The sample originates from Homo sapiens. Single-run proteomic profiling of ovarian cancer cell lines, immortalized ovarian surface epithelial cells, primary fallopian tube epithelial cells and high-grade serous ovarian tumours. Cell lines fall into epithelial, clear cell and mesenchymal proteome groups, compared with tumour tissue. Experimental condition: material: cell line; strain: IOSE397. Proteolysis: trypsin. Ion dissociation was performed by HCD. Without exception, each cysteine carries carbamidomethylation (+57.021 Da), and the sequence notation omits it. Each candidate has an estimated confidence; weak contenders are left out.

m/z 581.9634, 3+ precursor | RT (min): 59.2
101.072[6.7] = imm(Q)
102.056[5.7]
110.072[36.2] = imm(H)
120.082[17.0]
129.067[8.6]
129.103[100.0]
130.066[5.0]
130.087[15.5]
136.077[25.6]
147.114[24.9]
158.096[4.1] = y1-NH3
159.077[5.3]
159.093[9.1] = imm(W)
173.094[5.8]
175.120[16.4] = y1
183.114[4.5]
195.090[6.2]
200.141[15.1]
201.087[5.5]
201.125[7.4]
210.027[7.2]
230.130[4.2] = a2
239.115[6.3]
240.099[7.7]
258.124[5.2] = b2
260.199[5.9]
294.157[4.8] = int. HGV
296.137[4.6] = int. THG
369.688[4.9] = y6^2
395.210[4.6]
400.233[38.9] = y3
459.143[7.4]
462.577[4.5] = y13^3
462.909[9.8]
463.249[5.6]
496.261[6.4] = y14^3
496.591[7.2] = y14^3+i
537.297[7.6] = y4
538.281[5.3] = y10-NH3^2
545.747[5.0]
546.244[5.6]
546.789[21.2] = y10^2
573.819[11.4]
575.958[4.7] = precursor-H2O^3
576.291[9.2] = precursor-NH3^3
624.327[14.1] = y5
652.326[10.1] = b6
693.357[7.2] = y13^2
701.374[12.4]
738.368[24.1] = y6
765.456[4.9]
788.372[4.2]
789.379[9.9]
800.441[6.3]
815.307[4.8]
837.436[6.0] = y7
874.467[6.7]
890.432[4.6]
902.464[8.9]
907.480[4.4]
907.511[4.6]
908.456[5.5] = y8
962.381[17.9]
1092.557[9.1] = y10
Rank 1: WATHGVPSAVNSHPQR
Confidence in the match: 99%
PTMs: none | Formula: C76H114N26O22 | Calculated mass: 1742.8601 Da | Explained intensity: 40% | Source protein: Glutamine--fructose-6-phosphate aminotransferase [isomerizing] 2 (GFPT2, O94808) | Residues: 93-108 | Protein's organism: Homo sapiens | Observed mass: 1742.868 Da